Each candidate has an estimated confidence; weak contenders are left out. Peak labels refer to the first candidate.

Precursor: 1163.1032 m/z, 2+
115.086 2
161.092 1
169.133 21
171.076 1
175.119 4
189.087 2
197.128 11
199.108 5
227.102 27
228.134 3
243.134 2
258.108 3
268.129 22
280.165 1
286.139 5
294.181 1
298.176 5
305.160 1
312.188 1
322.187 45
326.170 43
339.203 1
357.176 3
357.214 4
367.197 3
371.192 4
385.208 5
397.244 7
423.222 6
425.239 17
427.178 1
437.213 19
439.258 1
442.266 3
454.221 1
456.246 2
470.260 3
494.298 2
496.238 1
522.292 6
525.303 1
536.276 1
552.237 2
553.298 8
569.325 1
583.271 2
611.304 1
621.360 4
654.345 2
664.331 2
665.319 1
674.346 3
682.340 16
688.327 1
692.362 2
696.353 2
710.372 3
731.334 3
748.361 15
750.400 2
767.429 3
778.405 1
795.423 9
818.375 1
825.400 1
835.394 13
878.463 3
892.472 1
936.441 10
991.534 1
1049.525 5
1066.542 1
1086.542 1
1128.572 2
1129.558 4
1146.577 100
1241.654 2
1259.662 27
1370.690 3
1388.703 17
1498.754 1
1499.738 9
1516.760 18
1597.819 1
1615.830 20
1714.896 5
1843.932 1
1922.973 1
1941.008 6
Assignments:
- a2, 161.092
- int. PV-CO, 169.133
- b2-H2O, 171.076
- y1, 175.119
- b2, 189.087
- int. PV, 197.128
- int. TP, 199.108
- int. PE, 227.102
- int. VQ, 228.134
- int. EL, 243.134
- int. QE, 258.108
- b3-H2O, 268.129
- int. TPV-H2O, 280.165
- b3, 286.139
- int. PVP, 294.181
- int. TPV, 298.176
- y2-NH3, 305.160
- int. PLT, 312.188
- y2, 322.187
- int. VPE, 326.170
- int. VQE, 357.176
- a4, 357.214
- b4-H2O, 367.197
- int. QEL, 371.192
- b4, 385.208
- int. PVPE, 423.222
- int. VPEV, 425.239
- y3, 437.213
- int. EVVQ, 456.246
- int. VQEL, 470.260
- int. PVPEV, 522.292
- y4, 552.237
- int. PEVVQ, 553.298
- b6, 611.304
- int. PVPEVV, 621.360
- int. PEVVQE, 682.340
- b7-H2O, 692.362
- b7, 710.372
- y6-NH3, 731.334
- y6, 748.361
- y7-NH3, 818.375
- y7, 835.394
- y8, 936.441
- y9, 1049.525
- b10, 1066.542
- y10-H2O, 1128.572
- y10-NH3, 1129.558
- y10, 1146.577
- y11-H2O, 1241.654
- y11, 1259.662
- y12-H2O, 1370.690
- y12, 1388.703
- y13-H2O, 1498.754
- y13-NH3, 1499.738
- y13, 1516.760
- y14-H2O, 1597.819
- y14, 1615.830
- y15, 1714.896
- y16, 1843.932
- y17-H2O, 1922.973
- y17, 1941.008
Leading candidate: STPVPEVVQELPLTSPVDDFR
How sure: 0.99
PTMs: none
Molecular formula: C104H165N25O35
Error: +0.8 ppm
Neutral mass: 2324.192 Da

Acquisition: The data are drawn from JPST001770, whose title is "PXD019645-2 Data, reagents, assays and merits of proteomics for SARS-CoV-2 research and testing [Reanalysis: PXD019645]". Proteins were cut into peptides with trypsin. Measured on Orbitrap Fusion Lumos.